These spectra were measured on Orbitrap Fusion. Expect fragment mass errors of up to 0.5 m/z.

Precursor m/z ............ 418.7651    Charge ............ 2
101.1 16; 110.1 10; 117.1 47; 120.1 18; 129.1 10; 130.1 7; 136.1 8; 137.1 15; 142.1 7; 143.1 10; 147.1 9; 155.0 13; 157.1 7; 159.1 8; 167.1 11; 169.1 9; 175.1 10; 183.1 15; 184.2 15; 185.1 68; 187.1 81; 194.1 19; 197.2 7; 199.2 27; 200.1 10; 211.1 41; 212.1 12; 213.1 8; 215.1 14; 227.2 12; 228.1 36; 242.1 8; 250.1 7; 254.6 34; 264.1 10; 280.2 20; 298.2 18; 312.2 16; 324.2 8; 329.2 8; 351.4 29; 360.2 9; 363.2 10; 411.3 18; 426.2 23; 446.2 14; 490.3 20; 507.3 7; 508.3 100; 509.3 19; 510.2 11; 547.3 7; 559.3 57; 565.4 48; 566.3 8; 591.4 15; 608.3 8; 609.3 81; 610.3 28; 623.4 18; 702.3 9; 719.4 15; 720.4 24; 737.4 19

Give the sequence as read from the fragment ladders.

Precursor m/z 418.7651, charge 2+, neutral mass 835.516 Da.

y series | from C-terminus | start H2O + H+ (19.018):
y ion 185.1: +166.1 = a gap, not read here
y ion 298.2: +113.1 = L/I
y ion 411.3: +113.1 = L/I
y ion 508.3: +97.0 = P
y ion 609.3: +101.0 = T
y ion 737.4: +128.1 = K/Q
Last y -> MH+ (whole peptide): 99.1 = V

Series: b; read from: N-terminus; start: a proton (1.007):
b2 228.1: +227.1 = a mass that would fit A + R, or K/Q + V, or L/I + N
b3 329.2: +101.1 = T
b4 426.2: +97.0 = P
Delta (MH+ - H2O - last b): 392.3 = a gap, not read here

Result: V(K/Q)TPLL[gap 166.1], incomplete where a mass is shown. Mass does not tell L from I, so L stands for either.

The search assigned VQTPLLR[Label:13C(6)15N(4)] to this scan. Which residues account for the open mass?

166.1 Da is R[Label:13C(6)15N(4)], whose residues add up to 166.109.
Total: 835.516 Da calculated, 835.516 Da from the precursor.

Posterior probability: 0.99
Interpreted peaks: 185.1 is y_1, 298.2 is y_2, 411.3 is y_3, 508.3 is y_4, 254.6 is y_4(2+), 609.3 is y_5, 737.4 is y_6, 228.1 is b_2, 329.2 is b_3, 426.2 is b_4, 167.1 is y_1-H2O, 280.2 is y_2-H2O, 591.4 is y_5-H2O, 720.4 is y_6-NH3, 211.1 is b_2-NH3, 312.2 is b_3-NH3, 509.3 is y_4 M+1, 610.3 is y_5 M+1